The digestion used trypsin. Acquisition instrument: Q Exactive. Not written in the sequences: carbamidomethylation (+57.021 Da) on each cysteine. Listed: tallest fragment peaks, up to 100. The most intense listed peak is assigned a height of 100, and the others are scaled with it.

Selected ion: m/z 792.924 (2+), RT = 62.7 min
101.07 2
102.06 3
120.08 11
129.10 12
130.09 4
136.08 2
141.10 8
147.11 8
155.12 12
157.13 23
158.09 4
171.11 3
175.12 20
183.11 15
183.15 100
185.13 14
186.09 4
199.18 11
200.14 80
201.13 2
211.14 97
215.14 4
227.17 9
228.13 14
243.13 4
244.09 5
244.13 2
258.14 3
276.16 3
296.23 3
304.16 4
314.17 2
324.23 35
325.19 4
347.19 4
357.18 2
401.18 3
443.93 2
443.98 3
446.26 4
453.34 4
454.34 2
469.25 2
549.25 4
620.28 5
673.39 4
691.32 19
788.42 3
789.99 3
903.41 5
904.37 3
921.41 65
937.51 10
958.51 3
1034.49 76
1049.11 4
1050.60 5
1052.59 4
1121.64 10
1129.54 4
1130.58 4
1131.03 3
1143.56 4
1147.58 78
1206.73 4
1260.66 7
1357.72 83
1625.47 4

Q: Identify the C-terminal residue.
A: It is arginine (R).

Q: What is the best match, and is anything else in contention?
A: NIPIILETAAMNER
How sure: 0.99

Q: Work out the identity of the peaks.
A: 102.06 imm. E, 158.09 y1-17, 175.12 y1, 183.15 internal-IP-28, 199.18 internal-II-28, 200.14 a2, 211.14 internal-IP, 215.14 internal-LE-28, 227.17 internal-II, 228.13 b2, 243.13 internal-LE, 244.09 internal-NE, 244.13 internal-TAA, 304.16 y2, 324.23 internal-IPI, 325.19 b3, 401.18 y3-17, 549.25 y4, 620.28 y5, 691.32 y6, 903.41 y8-18, 904.37 y8-17, 921.41 y8, 1034.49 y9, 1147.58 y10, 1260.66 y11, 1357.72 y12
Likely also present: ALEEPIRQIAINAGLDGAVVAEK/3 at m/z 793.11, with 147.11 y1, 185.13 b2, 276.16 y2, 314.17 b3, 347.19 y3, 446.26 y4, 673.39 y7, 788.42 y8, 937.51 b8, 1050.60 b9, 1121.64 b10